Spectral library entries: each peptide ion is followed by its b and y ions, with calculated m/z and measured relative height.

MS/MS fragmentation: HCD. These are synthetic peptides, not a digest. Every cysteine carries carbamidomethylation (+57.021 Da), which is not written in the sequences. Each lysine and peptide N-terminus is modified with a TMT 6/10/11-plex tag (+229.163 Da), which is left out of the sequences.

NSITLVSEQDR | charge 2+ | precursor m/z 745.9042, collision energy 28
175.119  1.00 y1
344.213  0.28 b1
418.204  0.27 y3
431.245  0.25 b2
544.329  0.29 b3
634.279  0.18 y5
645.377  0.16 b4
733.348  0.19 y6
758.461  0.35 b5
846.432  0.08 y7
857.529  0.48 b6
944.561  0.12 b7
947.479  0.34 y8
1060.563  0.12 y9
1073.604  0.18 b8
1147.595  0.20 y10
1316.690  0.45 b10

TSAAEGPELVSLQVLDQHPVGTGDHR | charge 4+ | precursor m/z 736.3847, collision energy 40
175.119  0.26 y1
312.178  1.00 y2
331.218  0.06 b1
418.250  0.08 b2
419.712  0.02 y8^2+
484.226  0.03 y4
488.241  0.01 y9^2+
489.287  0.29 b3
560.324  0.46 b4
585.274  0.03 y5
609.784  0.01 y11^2+
642.295  0.12 y6
666.326  0.02 y12^2+
689.367  0.54 b5
715.860  0.02 y13^2+
741.364  0.05 y7
746.388  0.79 b6
836.432  0.01 y15^2+
838.417  0.60 y8
843.441  0.03 b7
871.440  0.01 y25^3+
879.948  0.01 y16^2+
972.484  0.56 b8
975.476  0.11 y9
1085.568  0.09 b9
1103.534  0.07 y10
1184.636  0.01 b10
1218.561  0.06 y11
1271.668  0.01 b11
1331.645  0.06 y12
1430.714  0.02 y13

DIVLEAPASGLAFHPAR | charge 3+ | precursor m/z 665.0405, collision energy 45
175.119  0.22 y1
240.638  0.03 y4^2+
246.156  0.03 y2
314.172  0.01 y5^2+
343.209  0.36 y3
345.197  0.49 b1
349.690  0.01 y6^2+
458.281  0.62 b2
480.268  0.13 y4
557.350  1.00 b3
627.336  0.13 y5
670.434  0.54 b4
698.373  0.17 y6
799.476  0.47 b5
811.457  0.04 y7
868.479  0.09 y8
870.513  0.21 b6
955.511  0.14 y9
1026.548  0.09 y10
1123.601  0.08 y11
1194.638  0.01 y12

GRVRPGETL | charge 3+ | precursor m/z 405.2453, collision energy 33
132.102  1.00 y1
222.150  0.39 b2^2+
233.150  0.46 y2
349.735  0.32 b4^2+
426.772  0.21 b6^2+
491.293  0.68 b7^2+
516.266  0.11 y5
541.817  0.18 b8^2+
672.367  0.04 y6
771.436  0.11 y7

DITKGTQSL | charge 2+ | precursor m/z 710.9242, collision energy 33
132.102  0.02 y1
219.134  0.03 y2
345.197  0.61 b1
347.193  0.04 y3
458.281  0.25 b2
458.797  0.34 b4^2+
487.308  0.14 b5^2+
537.832  0.37 b6^2+
538.829  0.03 y8^2+
559.329  0.14 b3
601.861  1.00 b7^2+
645.377  0.70 b8^2+
862.520  0.11 y6
916.587  0.03 b4
963.567  0.20 y7
973.608  0.03 b5
1074.656  0.03 b6
1076.651  0.17 y8

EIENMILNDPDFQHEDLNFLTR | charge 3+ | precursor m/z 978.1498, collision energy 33
175.119  0.13 y1
276.167  0.11 y2
359.213  0.24 b1
389.251  0.10 y3
472.297  0.16 b2
536.319  0.09 y4
572.791  0.34 y9^2+
601.339  0.27 b3
650.362  0.14 y5
710.354  0.13 y11^2+
715.382  0.80 b4
763.446  0.36 y6
767.868  0.04 y12^2+
816.394  0.64 y13^2+
846.423  1.00 b5
878.473  0.37 y7
930.929  0.03 y15^2+
959.507  0.77 b6
1007.516  0.59 y8
1072.591  0.26 b7
1144.575  0.62 y9
1186.634  0.10 b8
1272.633  0.12 y10
1301.661  0.52 b9
1419.702  0.10 y11
1513.741  0.03 b11
1534.729  0.03 y12
1631.781  0.14 y13

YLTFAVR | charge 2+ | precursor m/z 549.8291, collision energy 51
175.119  1.00 y1
274.187  0.10 y2
345.224  0.05 y3
393.234  0.77 b1
492.293  0.04 y4
506.318  0.61 b2
607.365  0.61 b3
754.434  0.10 b4

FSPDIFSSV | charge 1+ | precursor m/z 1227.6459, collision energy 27
377.239  0.26 b1
464.271  0.60 b2
676.350  1.00 b4
764.383  0.18 y7
789.434  0.64 b5
851.415  0.15 y8
936.503  0.66 b6
1023.535  0.38 b7
1110.567  0.26 b8

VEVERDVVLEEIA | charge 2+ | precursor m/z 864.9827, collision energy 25
203.139  0.35 y2
329.239  0.39 b1
332.182  0.14 y3
458.281  0.26 b2
461.224  0.10 y4
479.264  0.29 b6^2+
528.798  0.08 b7^2+
557.350  0.05 b3
574.308  0.13 y5
578.332  0.22 b8^2+
634.874  0.35 b9^2+
686.392  0.20 b4
699.396  0.46 b10^2+
763.917  1.00 b11^2+
772.445  0.09 y7
820.459  0.59 b12^2+
957.520  0.12 b6
1056.589  0.08 b7
1155.657  0.10 b8
1268.741  0.11 b9
1271.684  0.08 y11
1397.784  0.08 b10

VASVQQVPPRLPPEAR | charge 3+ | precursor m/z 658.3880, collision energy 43
175.119  0.82 y1
246.156  1.00 y2
329.239  0.28 b1
400.276  0.21 b2
468.275  0.04 y8^2+
472.251  0.04 y4
487.308  0.51 b3
516.801  0.10 y9^2+
566.335  0.17 y10^2+
569.304  0.28 y5
586.376  0.41 b4
630.365  0.03 y11^2+
646.388  0.06 b10^2+
682.388  0.11 y6
694.394  0.02 y12^2+
714.435  0.33 b5
743.928  0.02 y13^2+
787.444  0.09 y14^2+
822.963  0.05 y15^2+
842.493  0.23 b6
864.504  0.04 b14^2+
900.022  0.02 b15^2+
941.562  0.07 b7
1032.595  0.03 y9

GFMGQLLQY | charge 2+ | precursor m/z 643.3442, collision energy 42
182.081  0.08 y1
287.192  0.04 b1
310.140  0.01 y2
434.260  0.19 b2
565.301  0.23 b3
622.322  0.28 b4
721.388  0.02 y6
750.381  1.00 b5
863.465  0.23 b6
976.549  0.03 b7

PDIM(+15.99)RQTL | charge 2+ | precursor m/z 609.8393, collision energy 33
429.739  0.29 b5^2+
442.250  1.00 b2
544.292  0.57 b7^2+
555.334  0.29 b3
777.429  0.43 y6